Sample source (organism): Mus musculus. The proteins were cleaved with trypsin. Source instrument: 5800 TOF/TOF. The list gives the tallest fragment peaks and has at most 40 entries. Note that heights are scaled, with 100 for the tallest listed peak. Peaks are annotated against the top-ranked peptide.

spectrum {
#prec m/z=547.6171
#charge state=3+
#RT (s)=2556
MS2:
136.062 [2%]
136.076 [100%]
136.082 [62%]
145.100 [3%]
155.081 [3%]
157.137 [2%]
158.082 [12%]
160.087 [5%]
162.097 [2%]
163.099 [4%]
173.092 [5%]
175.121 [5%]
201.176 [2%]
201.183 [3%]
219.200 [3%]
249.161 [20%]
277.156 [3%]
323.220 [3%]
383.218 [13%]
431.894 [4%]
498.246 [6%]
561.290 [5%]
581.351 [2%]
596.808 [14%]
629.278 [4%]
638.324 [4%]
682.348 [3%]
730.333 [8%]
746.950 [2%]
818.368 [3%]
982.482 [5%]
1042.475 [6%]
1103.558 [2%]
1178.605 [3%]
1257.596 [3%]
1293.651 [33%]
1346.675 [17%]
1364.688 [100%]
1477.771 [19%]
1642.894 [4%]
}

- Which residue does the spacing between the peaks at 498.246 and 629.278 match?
  The spacing of 131.032 matches methionine (M), whose residue mass is 131.040.

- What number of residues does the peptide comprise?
  The peptide has 12 residues.

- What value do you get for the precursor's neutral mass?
  Neutral mass = 3 × (m/z − 1.00728) = 1639.829 Da.

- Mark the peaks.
  y1 (175.121), y3 (383.218), y4 (498.246), y5 (629.278), y6 (730.333), b2 (581.351), y10-18 (1042.475), Imm-Y (136.076)

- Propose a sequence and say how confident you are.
  (+304.21)-YLATASTMDHAR
Est. probability: 99%

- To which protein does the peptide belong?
  Myelin basic protein (Mbp, P04370), residues 146 to 157.

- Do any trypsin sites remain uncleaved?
  Missed sites: 0.